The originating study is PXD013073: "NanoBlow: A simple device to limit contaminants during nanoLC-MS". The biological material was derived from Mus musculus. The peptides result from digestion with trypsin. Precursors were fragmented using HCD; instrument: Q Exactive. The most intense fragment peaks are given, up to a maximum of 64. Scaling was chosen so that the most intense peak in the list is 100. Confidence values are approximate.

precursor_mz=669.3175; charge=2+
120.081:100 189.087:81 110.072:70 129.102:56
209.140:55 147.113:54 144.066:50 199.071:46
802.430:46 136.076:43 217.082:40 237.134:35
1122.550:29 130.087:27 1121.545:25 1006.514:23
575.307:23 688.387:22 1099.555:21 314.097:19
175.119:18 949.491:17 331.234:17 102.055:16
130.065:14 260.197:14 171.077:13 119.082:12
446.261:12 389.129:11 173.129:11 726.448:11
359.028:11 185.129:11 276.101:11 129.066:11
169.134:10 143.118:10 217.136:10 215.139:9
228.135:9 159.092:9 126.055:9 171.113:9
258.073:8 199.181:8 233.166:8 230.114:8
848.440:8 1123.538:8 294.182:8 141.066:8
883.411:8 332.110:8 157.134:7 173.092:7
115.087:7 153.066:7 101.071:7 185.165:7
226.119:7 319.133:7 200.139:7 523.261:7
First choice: DTDGFNLEDALK
Confidence in the match: 0.99
Close rivals: none
Modifications: none; Formula: C57H88N14O23; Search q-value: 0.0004; Protein match: CD99 antigen-like protein 2 (Cd99l2, Q8BIF0); Protein positions: 26-37; Measured neutral mass: 1336.620 Da; Cleavage: one end was not made by the enzyme
Peak assignments:
- y1, 147.113
- y2, 260.197
- y3, 331.234
- y4, 446.261
- y5, 575.307
- y6, 688.387
- y7, 802.430
- y8, 949.491
- y9, 1006.514
- y10, 1121.545
- b2, 217.082
- b3, 332.110
- b4, 389.129
- y1-H2O, 129.102
- y1-NH3, 130.087
- b2-H2O, 199.071
- b3-H2O, 314.097
- a2, 189.087
- internal-AL-CO, 157.134
- internal-AL, 185.129
- internal-NL-CO, 200.139
- internal-NL, 228.135
- E immonium, 102.055
- F immonium, 120.081
- y10 M+1, 1122.550